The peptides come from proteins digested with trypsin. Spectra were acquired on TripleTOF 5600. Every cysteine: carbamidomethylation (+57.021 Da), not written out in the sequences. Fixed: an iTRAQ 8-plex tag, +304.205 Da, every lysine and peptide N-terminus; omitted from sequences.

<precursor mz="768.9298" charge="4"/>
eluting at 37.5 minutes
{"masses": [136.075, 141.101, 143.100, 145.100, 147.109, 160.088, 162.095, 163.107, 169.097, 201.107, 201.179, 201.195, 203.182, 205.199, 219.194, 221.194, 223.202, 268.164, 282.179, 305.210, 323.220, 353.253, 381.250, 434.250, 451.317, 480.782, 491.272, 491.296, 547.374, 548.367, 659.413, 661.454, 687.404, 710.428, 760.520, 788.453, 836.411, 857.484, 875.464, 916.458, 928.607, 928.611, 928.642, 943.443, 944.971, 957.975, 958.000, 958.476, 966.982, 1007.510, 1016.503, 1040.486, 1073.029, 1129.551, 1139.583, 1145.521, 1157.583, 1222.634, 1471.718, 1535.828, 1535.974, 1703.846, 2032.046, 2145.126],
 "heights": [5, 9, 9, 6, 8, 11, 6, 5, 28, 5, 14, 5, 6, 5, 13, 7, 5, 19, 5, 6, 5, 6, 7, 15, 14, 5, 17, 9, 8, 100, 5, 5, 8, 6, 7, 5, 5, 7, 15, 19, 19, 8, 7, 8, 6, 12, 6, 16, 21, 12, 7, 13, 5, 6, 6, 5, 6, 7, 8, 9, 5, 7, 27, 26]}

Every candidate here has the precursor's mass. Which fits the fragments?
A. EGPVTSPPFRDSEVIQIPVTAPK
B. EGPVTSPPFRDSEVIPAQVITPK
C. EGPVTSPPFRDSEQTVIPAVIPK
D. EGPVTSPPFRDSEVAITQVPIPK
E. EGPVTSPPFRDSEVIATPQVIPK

C, that is, EGPVTSPPFRDSEQTVIPAVIPK.

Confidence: 0.99
Marked peaks:
141.10  internal PA-CO
169.10  internal PA
268.16  internal PAV
282.18  internal IPA
305.21  intact tag
381.25  internal VIPA
434.25  b1
451.32  y1
491.27  b2
548.37  y2
661.45  y3
687.40  b4
760.52  y4
788.45  b5
857.48  b6-H2O
875.46  b6
916.46  b14++
928.61  y6
957.98  b15-H2O++
958.48  b15-NH3++
966.98  b15++
1007.51  b16-H2O++
1016.50  b16++
1703.85  b13
2032.05  b16
2145.13  b17